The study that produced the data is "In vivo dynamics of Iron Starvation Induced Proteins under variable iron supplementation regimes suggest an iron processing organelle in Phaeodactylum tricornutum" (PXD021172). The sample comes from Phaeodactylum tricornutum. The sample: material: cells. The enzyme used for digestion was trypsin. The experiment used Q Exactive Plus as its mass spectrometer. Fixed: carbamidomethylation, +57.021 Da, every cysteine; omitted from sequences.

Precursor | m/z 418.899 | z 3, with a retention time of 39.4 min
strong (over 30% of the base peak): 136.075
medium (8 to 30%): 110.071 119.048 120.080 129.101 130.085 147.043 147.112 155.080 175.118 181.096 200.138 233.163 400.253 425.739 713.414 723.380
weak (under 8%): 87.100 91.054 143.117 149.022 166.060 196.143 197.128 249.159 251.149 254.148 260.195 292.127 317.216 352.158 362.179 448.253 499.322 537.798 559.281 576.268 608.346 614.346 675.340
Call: YQIHVDVPGVK 0.99
Modified residues: none
Calculated mass: 1253.6768 Da
Matched intensity: 62%
Backbone bonds with an ion: 7 of 10
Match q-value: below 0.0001
Residues whose order the peaks leave open: Y1-Q2, P8-V10
Labelled peaks:
- 110.071: Imm-H
- 129.101: y1-H2O
- 130.085: y1-NH3
- 136.075: Imm-Y
- 147.112: y1
- 155.080: internal PG
- 197.128: internal VP
- 251.149: internal IH
- 254.148: internal VPG
- 292.127: b2
- 352.158: internal HVD
- 400.253: y4
- 425.739: y8²⁺
- 499.322: y5
- 537.798: y10-NH3²⁺
- 614.346: y6
- 713.414: y7